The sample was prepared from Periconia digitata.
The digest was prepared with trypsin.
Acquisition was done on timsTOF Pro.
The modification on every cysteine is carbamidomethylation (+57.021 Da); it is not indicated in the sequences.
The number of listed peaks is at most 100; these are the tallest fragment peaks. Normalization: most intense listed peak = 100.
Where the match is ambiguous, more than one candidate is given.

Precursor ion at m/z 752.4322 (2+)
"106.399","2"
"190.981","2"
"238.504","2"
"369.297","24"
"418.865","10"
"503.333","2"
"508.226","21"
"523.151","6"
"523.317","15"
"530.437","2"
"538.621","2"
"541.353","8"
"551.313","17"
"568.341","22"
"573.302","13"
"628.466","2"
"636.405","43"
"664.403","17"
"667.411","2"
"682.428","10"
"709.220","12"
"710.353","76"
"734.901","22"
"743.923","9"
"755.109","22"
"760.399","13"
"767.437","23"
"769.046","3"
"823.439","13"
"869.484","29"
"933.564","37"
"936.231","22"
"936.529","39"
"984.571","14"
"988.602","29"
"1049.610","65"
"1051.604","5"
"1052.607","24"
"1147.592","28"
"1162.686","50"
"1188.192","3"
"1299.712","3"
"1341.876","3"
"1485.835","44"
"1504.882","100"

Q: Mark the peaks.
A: b11 2+ = 523.317, b6-NH3 = 551.313, b6 = 568.341, y7 = 573.302, b7-NH3 = 664.403, y8 = 710.353, p-NH3 2+ = 743.923, y9 = 823.439, y10 = 936.529, b10 = 988.602, y11 = 1049.610, y12 = 1162.686

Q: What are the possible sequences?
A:
  GNGLILLLHGGPGTGK | firm

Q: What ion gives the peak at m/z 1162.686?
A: At m/z 1162.686 the ion is y12, which denotes the last 12 residues (ILLLHGGPGTGK), charge 1+.

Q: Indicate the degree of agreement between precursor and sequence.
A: The deviation from the calculated m/z of 752.4357 is -4.7 ppm.